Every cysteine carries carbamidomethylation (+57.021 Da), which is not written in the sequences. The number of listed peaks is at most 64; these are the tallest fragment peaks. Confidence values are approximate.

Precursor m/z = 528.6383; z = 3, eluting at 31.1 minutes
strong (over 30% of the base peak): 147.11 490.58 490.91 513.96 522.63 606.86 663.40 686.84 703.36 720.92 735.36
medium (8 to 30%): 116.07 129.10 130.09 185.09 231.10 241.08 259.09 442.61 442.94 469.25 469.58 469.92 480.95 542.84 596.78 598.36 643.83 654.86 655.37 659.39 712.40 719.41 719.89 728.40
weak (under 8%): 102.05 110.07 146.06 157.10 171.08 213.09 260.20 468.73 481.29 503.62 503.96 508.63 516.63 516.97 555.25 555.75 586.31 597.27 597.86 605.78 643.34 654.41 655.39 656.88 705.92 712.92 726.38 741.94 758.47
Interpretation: (ac)-TDIQRGLVLRNEK
Match probability: 90%
Mods: acetylation on the N-terminus
Calculated monoisotopic mass: 1582.8791 Da
Intensity explained: 44%
Bonds covered: 7 of 12
Protein's organism: Homo sapiens
Order not shown by the fragments: R5-V8, L9-R10, N11-E12
Ion assignments: 102.05 imm E, 116.07 a1, 129.10 y1-H2O, 130.09 y1-NH3, 147.11 y1, 231.10 a2, 241.08 b2-H2O, 259.09 b2, 442.61 y11^3, 442.94 y11^3 13C, 480.95 y12^3, 522.63 parent-H2O^3, 542.84 y9^2, 597.86 b10^2, 598.36 y10-NH3^2, 606.86 y10^2, 659.39 y5, 663.40 y11^2, 712.40 y12-NH3^2, 719.41 b12^2, 720.92 y12^2

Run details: The sample was taken from Homo sapiens. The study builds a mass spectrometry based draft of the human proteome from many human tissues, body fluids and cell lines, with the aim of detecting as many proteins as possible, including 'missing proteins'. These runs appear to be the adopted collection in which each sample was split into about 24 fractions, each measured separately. Cleaved with trypsin. Note that fragmentation was by HCD.